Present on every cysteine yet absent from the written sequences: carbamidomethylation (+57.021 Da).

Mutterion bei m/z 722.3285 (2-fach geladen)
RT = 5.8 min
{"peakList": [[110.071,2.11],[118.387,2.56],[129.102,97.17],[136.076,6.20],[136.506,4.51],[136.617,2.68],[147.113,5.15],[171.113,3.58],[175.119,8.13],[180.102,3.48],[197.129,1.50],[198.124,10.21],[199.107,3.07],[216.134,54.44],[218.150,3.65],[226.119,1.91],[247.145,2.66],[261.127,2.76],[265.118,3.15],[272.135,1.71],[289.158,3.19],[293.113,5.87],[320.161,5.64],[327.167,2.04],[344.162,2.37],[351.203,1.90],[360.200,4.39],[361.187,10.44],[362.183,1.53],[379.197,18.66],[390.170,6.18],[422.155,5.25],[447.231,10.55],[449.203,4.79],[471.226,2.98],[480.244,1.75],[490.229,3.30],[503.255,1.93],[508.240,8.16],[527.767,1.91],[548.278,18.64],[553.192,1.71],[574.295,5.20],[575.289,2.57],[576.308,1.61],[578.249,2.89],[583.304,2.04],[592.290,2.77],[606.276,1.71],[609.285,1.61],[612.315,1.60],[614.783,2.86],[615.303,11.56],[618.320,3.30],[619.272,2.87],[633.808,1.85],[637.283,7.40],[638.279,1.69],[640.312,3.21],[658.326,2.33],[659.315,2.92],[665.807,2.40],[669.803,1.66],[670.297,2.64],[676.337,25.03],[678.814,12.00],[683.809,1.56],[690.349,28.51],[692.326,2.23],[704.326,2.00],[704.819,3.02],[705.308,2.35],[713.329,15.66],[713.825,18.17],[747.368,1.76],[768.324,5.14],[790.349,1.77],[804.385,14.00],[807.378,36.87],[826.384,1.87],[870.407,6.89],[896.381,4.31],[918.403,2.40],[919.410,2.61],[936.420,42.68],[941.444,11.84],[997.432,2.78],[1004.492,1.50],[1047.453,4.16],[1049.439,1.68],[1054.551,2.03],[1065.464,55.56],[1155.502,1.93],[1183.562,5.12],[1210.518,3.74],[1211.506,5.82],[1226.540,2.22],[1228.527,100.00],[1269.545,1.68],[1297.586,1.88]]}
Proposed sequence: SKYEEMQTSANR (confidence 0.99)
Molecular formula: C58H94N18O23S | Error: -2.5 ppm | Intensity explained: 65% | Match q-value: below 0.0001 | Residues whose order the peaks leave open: none
Matched peaks: 1228.527 y10+, 1065.464 y9+, 216.134 b2+, 936.420 y8+, 807.378 y7+, 676.337 y6+, 379.197 b3+, 548.278 y5+, 713.825 precursor-H2O++ iso1, 713.329 precursor-H2O++, 678.814 y11++, 447.231 y4+, 361.187 b3-H2O+, 198.124 b2-H2O+, 508.240 b4+, 175.119 y1+, 637.283 b5+, 136.076 imm. Y, 293.113 int(YE), 1211.506 y10-NH3+, 422.155 int(YEE), 768.324 b6+, 360.200 y3+, 896.381 b7+, 1047.453 y9-H2O+, 1210.518 y10-H2O+, 490.229 b4-H2O+, 289.158 y2+, 265.118 int(YE-CO), 199.107 b2-NH3+, 659.315 y6-NH3+, 578.249 b10++, 619.272 b5-H2O+, 997.432 b8+, 670.297 y11-NH3++, 919.410 y8-H2O+ iso1, 918.403 y8-H2O+, 658.326 y6-H2O+, 1155.502 b10+, 351.203 a3+, 790.349 y7-NH3+, 480.244 a4+, 272.135 y2-NH3+, 1269.545 b11+, 669.803 y11-H2O++, 609.285 a5+

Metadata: The sample was sourced from Scophthalmus maximus. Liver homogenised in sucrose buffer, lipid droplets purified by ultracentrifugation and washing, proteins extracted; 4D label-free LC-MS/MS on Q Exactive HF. Sample conditions: material: liver lipid droplets; time: 48 hours post-injection; treatment: PBS injection (control). The peptides come from proteins digested with trypsin. For these measurements the instrument was Q Exactive HF and fragmentation was done by HCD.